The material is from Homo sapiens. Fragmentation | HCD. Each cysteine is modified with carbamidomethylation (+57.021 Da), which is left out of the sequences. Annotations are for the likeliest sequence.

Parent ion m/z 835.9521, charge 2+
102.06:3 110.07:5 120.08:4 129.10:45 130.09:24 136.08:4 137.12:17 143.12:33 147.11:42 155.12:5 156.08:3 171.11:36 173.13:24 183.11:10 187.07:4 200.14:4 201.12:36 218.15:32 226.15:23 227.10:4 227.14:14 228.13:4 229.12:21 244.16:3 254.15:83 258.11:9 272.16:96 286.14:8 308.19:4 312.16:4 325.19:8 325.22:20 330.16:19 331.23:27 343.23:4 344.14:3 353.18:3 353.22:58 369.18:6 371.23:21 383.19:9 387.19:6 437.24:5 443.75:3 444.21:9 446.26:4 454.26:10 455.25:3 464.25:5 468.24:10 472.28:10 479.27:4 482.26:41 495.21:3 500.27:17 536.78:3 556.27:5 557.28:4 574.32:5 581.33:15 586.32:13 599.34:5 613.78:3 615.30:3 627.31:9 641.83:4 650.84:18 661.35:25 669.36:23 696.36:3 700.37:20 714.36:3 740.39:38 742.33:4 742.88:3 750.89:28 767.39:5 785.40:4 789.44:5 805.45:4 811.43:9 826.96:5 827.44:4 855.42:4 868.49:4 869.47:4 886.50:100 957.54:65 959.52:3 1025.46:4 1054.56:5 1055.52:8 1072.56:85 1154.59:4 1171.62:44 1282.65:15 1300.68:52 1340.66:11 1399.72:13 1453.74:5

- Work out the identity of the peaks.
  imm(E) 102.06, y1-18 129.10, y1-17 130.09, a2 143.12, y1 147.11, b2 171.11, DA internal 187.07, y2-18 200.14, y2-17 201.12, y2 218.15, PK internal 226.15, VE internal 229.12, a3 244.16, b3-18 254.15, b3 272.16, VDA internal 286.14, TVE-18 internal 312.16, TVE internal 330.16, y3 331.23, a4 343.23, EVD internal 344.14, b4-18 353.22, b4 371.23, VDAP internal 383.19, y8(2+) 443.75, SQDL internal 444.21, y4 446.26, a5 472.28, y9(2+) 479.27, b5-18 482.26, b5 500.27, y10(2+) 536.78, PKSQD internal 556.27, y5-17 557.28, y5 574.32, b6-18 581.33, y11(2+) 586.32, b6 599.34, y12-18(2+) 641.83, y12(2+) 650.84, y6 661.35, PKSQDL internal 669.36, b7-18 696.36, y13(2+) 700.37, b7 714.36, y14(2+) 750.89, b8-18 767.39, b8 785.40, y7 789.44, prec-18(2+) 826.96, prec-17(2+) 827.44, y8-18 868.49, y8-17 869.47, y8 886.50, y9 957.54, y10-18 1054.56, y10-17 1055.52, y10 1072.56, y11-17 1154.59, y11 1171.62, y12-18 1282.65, y12 1300.68, b13 1340.66, y13 1399.72, b14 1453.74

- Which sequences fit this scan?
  1) GLTVEVDAPKSQDLAK (0.99)

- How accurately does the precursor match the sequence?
  Computed m/z 835.9516, giving +0.6 ppm error.

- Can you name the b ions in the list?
  b2, b3, b4, b5, b6, b7, b8, b13 and b14.

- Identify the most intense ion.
  That peak, m/z 886.50, is y8: the last 8 residues (PKSQDLAK), charge 1+.